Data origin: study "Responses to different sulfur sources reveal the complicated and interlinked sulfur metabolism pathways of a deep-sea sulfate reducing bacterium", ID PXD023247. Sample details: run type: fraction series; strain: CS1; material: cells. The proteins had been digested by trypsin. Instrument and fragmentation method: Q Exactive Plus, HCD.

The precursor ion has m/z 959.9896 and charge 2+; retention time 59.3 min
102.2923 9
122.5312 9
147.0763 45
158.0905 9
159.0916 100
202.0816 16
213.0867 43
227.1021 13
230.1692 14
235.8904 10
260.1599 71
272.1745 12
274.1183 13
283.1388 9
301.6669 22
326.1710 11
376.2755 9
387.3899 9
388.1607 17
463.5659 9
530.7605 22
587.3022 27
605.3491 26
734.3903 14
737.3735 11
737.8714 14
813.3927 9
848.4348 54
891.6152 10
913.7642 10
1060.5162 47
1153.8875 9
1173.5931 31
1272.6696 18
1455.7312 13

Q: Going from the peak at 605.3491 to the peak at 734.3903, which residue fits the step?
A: Between the peaks lies a gap of 129.0412, matching glutamate (E), for which the residue mass is 129.0426.

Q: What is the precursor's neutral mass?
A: Neutral mass = 2 × (m/z − 1.00728) = 1917.965 Da.

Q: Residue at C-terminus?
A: Glutamine [Q].

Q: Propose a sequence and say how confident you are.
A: [TMT6plex]-FIDENPDLVNSWLQ
P(correct): 0.99

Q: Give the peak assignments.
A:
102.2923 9 unknown
122.5312 9 unknown
147.0763 45 y1+
158.0905 9 unknown
159.0916 100 immonium W
202.0816 16 internal NS
213.0867 43 internal PD
227.1021 13 unknown
230.1692 14 whole tag
235.8904 10 unknown
260.1599 71 y2+
272.1745 12 unknown
274.1183 13 internal SW
283.1388 9 unknown
301.6669 22 unknown
326.1710 11 internal PDL
376.2755 9 unknown
387.3899 9 unknown
388.1607 17 internal NSW
463.5659 9 unknown
530.7605 22 unknown
587.3022 27 unknown
605.3491 26 b3+
734.3903 14 b4+
737.3735 11 unknown
737.8714 14 unknown
813.3927 9 unknown
848.4348 54 b5+
891.6152 10 unknown
913.7642 10 unknown
1060.5162 47 b7+
1153.8875 9 unknown
1173.5931 31 b8+
1272.6696 18 b9+
1455.7312 13 b11-H2O+

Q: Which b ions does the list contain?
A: b3, b4, b5, b7, b8 and b9.